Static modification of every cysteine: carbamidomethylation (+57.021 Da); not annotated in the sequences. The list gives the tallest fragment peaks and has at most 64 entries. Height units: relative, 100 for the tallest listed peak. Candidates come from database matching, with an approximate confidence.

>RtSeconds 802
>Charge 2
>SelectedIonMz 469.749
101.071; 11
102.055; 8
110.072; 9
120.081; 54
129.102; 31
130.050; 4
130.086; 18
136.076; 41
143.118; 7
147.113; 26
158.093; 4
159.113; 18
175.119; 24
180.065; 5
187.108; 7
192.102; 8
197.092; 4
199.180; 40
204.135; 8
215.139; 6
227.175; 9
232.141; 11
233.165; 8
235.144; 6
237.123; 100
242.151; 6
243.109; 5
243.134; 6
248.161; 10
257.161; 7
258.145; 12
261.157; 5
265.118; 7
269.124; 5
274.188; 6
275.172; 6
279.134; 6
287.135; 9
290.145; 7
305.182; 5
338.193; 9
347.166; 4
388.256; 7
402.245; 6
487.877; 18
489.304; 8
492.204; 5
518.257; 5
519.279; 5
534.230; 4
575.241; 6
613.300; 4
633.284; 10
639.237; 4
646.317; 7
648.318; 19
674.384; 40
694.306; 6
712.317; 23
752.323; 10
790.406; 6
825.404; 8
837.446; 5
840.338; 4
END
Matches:
  TYGQTLQK: near certain, 99%
Monoisotopic mass: 937.4869 Da
Intensity explained: 43%
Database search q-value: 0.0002
Ions assigned: 101.071 is Imm-Q, 129.102 is y_1-18, 130.086 is y_1-17, 136.076 is Imm-Y, 147.113 is y_1, 237.123 is a_2, 257.161 is y_2-18, 258.145 is y_2-17, 265.118 is b_2, 269.124 is internal-GQT-18, 275.172 is y_2, 287.135 is internal-GQT, 388.256 is y_3, 489.304 is y_4, 646.317 is b_6-18, 674.384 is y_6, 837.446 is y_7

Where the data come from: Digestion: trypsin. Peptides were fragmented with HCD and the spectra were recorded on Q Exactive HF.